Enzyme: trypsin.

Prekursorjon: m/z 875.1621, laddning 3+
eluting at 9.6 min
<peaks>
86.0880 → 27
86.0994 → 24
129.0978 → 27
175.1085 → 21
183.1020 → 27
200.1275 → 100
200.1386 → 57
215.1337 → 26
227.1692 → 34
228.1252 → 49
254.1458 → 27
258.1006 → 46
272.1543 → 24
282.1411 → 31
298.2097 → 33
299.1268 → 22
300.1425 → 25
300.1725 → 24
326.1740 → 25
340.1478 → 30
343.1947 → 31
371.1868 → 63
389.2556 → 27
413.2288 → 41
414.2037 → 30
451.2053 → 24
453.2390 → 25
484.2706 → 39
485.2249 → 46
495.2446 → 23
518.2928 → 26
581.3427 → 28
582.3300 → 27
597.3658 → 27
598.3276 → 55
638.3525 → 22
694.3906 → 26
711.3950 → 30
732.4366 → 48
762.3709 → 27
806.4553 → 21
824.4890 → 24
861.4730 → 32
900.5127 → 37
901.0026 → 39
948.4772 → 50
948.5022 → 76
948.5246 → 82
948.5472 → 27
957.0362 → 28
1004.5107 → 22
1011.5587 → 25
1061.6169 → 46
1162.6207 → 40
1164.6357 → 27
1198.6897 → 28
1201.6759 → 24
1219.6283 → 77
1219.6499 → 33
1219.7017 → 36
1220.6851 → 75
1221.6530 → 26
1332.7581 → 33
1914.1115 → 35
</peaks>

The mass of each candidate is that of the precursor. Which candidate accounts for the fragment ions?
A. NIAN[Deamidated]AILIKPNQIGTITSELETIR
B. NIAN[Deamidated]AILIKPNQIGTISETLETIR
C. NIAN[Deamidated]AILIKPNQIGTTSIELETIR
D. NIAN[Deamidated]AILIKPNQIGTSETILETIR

Best fit: B
Tally of matched b and y ions: 13 for A, 15 for B, 12 for C and 12 for D.

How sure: 0.85
Runners-up: N[Deamidated]IANAILIKPNQIGTISETLETIR 0.10
Fragment matches, taking the likeliest candidate: {"86.0994": "imm. L/I", "200.1386": "a2", "282.1411": "b3-NH3", "389.2556": "y3", "414.2037": "b4", "518.2928": "y4", "598.3276": "b6", "694.3906": "b7-NH3", "711.3950": "b7", "732.4366": "y6", "824.4890": "b8", "861.4730": "y7", "900.5127": "y16++", "948.5022": "y8", "948.5246": "y17-NH3++", "957.0362": "y17++", "1061.6169": "y19-NH3++", "1162.6207": "y10", "1198.6897": "y22++", "1219.6499": "y11", "1332.7581": "y12"}